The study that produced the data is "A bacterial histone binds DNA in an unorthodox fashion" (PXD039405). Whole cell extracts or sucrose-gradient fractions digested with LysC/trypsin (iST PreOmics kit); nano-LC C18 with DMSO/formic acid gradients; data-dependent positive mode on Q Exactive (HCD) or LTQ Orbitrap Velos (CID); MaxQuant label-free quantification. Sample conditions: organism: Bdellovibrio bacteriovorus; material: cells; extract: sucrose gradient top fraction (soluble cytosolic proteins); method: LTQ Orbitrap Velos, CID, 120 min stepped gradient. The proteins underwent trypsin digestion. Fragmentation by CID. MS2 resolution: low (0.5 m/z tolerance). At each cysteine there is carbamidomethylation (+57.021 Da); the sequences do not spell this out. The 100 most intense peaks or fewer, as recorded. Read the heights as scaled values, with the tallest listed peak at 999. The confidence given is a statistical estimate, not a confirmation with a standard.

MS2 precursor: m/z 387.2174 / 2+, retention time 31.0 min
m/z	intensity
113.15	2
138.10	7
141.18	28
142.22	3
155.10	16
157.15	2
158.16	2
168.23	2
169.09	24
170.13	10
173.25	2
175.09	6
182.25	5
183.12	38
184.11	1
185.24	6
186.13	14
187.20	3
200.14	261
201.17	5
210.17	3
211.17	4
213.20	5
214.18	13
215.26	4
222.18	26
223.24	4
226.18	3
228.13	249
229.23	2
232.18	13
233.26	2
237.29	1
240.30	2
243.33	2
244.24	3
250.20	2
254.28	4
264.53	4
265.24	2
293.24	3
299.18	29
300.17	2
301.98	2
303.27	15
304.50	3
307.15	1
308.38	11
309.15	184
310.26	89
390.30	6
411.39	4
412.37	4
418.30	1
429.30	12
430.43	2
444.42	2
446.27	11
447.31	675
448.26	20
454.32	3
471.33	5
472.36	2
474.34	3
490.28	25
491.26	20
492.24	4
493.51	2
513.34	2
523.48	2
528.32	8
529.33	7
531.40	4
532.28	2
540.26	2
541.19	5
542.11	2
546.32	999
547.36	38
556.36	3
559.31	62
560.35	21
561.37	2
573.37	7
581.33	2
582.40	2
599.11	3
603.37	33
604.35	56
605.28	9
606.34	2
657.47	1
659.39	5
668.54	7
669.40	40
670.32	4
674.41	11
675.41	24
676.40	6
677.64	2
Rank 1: NLVGSQR
How sure: very likely, 95%
Formula: C31H56N12O11; Matched intensity: 74%; Cleavages seen: 2 of 6; Observed mass: 772.420 Da
Ions assigned:
- y4, 447.31
- y5, 546.32
- b2, 228.13
- b3-H2O, 309.15
- a2, 200.14
- a3, 299.18
- y4 M+1, 448.26
- y5 M+1, 547.36